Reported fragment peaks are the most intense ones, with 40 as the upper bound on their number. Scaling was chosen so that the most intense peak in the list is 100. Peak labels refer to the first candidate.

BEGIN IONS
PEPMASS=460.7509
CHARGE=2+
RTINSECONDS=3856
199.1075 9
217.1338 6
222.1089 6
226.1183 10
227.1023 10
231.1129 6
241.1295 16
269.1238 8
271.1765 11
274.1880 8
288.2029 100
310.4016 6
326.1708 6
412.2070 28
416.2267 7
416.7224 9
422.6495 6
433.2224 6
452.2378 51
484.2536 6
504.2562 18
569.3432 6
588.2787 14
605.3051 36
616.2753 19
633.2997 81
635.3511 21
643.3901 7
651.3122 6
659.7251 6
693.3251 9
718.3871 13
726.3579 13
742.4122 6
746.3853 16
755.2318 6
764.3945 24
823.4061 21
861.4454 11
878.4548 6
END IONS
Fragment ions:
288.2029 y2
635.3511 y5
764.3945 y6
433.2224 b3
504.2562 b4
633.2997 b5
746.3853 b6
271.1765 y2-NH3
269.1238 b2-NH3
616.2753 b5-NH3
605.3051 a5
718.3871 a6
452.2378 p-NH3^2
Top hit: REFAELR
Est. probability: 0.99
Mods: none; Formula: C40H65N13O12; Cleavages seen: 6 of 6; Order not shown by the fragments: none

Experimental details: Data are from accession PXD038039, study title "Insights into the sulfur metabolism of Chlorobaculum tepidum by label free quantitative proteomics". Sample source (organism): Chlorobaculum tepidum TLS. The sample: material: whole cell lysate; time: 40 hours post incubation. Proteins were cut into peptides with trypsin. Note that fragmentation was by HCD.